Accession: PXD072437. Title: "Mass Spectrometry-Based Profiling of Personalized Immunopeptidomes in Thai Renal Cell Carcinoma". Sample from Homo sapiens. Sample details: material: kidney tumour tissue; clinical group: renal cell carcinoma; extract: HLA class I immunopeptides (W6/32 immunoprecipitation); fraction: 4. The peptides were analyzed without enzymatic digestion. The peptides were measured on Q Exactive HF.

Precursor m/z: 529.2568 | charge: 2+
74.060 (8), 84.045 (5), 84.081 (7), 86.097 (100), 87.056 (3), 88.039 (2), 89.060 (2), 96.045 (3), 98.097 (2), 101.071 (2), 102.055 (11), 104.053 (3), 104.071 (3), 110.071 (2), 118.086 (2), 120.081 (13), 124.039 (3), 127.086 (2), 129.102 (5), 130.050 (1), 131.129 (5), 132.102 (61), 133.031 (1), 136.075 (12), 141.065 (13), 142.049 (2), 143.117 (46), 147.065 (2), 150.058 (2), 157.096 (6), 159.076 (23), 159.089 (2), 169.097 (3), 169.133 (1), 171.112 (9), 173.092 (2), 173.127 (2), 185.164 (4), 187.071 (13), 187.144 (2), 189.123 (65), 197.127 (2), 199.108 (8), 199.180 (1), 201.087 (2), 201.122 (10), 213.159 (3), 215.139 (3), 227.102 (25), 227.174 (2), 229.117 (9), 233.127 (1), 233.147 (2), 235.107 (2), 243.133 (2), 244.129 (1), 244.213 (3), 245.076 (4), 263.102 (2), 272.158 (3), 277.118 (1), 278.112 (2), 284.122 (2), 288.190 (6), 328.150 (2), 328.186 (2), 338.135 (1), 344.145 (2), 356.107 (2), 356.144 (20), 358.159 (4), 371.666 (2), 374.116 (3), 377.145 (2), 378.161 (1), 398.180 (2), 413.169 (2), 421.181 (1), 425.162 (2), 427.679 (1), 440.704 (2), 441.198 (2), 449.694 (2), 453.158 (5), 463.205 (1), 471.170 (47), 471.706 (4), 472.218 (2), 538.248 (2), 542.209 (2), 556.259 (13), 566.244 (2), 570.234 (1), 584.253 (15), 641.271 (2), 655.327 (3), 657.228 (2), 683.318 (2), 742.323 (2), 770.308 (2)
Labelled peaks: immonium E-H2O (84.045), immonium L/I (86.097), immonium D (88.039), immonium E (102.055), y1 (132.102), a2 (159.076), y2-H2O (171.112), b2 (187.071), y2 (189.123), b3 (284.122), y3 (288.190), internal-DIV (328.186), internal-EPE-H2O (338.135), internal-EED-H2O (356.107), internal-EPE (356.144), internal-EDI (358.159), internal-EED (374.116), b4 (413.169), internal-PEED (471.170), b5 (542.209), internal-PEEDI (584.253), b6 (657.228), internal-PEEDIV (683.318), a7 (742.323), b7 (770.308)
Suggested sequence: GEPEEDIVGL [secure]
Mods: none
Monoisotopic mass: 1056.4975 Da
Precursor error: +1.4 ppm
Bond coverage: 8 of 9
Protein match: Nuclear pore complex protein Nup155 (NUP155, O75694)
Protein's organism: Homo sapiens
Precursor neutral mass: 1056.499 Da